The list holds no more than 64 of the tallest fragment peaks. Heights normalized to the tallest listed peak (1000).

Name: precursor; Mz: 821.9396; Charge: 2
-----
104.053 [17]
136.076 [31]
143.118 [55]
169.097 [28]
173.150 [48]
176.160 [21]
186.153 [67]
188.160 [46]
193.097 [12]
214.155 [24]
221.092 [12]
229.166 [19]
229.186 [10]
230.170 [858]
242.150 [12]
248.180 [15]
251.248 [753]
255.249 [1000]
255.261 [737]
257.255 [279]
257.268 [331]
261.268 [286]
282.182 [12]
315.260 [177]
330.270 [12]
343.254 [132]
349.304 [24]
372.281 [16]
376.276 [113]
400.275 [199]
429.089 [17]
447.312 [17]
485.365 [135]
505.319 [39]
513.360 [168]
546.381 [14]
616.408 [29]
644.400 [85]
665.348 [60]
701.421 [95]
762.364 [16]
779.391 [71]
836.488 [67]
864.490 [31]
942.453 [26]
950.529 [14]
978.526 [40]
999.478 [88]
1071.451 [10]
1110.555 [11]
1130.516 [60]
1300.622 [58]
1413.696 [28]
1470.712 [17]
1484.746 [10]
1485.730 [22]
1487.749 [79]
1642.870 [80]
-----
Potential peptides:
* [TMT6plex]-IGLMGYNC[Carbamidomethyl]EK[TMT6plex] (confidence 0.99)
Formula: C66[13C]8H121N15[15N]2O20S2 | Calculated monoisotopic mass: 1641.8624 Da | Explained intensity: 40% | Backbone bonds with an ion: 9 of 9 | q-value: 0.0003 | Organism: Cyprinodon variegatus | Measured neutral mass: 1641.865 Da | Order not shown by the fragments: none
Peak assignments:
- imm. M, 104.05
- imm. Y, 136.08
- tag ion, 230.17
- a1, 315.26
- b1, 343.25
- a2, 372.28
- y1, 376.28
- b2, 400.28
- a3, 485.37
- y2, 505.32
- b3, 513.36
- a4, 616.41
- b4, 644.40
- y3, 665.35
- b5, 701.42
- y4-NH3, 762.36
- y4, 779.39
- a6, 836.49
- b6, 864.49
- y5, 942.45
- a7, 950.53
- b7, 978.53
- y6, 999.48
- y7, 1130.52
- y9, 1300.62
- prec, 1642.87

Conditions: Source organism: Cyprinodon variegatus. Recorded for this sample: run type: fraction series; material: liver; sex: male; TMT mix: 5 ethinyl estradiol 100 ng/L pools and 5 solvent control (DMSO) pools; time: 7 days exposure. Cleavage enzyme: trypsin. Measurements were performed with LTQ Orbitrap Elite as the instrument.